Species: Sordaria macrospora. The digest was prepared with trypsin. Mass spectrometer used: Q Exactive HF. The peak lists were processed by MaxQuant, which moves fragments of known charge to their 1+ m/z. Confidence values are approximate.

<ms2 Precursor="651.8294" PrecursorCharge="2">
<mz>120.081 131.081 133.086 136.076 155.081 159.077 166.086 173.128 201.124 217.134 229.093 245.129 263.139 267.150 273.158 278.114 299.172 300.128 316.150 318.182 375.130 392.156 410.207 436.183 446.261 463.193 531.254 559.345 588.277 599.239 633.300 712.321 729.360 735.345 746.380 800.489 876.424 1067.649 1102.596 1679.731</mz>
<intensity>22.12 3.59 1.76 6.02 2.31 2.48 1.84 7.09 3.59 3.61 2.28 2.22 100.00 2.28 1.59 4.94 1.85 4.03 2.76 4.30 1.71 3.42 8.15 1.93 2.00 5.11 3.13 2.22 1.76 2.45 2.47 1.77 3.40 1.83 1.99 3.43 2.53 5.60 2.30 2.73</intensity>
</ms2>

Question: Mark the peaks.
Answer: 120.081 immonium F, 136.076 immonium Y, 166.086 y1+, 229.093 int. NN, 245.129 y2-H2O+, 263.139 y2+, 278.114 b2+, 299.172 int. NAL, 300.128 int. NNA, 318.182 int. GIF, 375.130 b3-NH3+, 392.156 b3+, 410.207 y3+, 463.193 b4+, 633.300 b6+, 729.360 b7-NH3+, 746.380 b7+, 876.424 b8-NH3+

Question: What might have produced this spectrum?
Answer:
  YNNALGIFFPF	confident, 99%

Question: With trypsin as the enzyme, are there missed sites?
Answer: Missed sites: 0.

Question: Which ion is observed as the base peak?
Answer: m/z 263.139 is due to y2+, that is, the last 2 residues (PF), charge 1+.

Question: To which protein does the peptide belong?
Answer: Major facilitator superfamily (MFS) profile domain-containing protein (SMACR_12747, A0A8S8ZWR1), residues 94 to 104.

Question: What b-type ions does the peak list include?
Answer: b2, b3, b4, b6 and b7.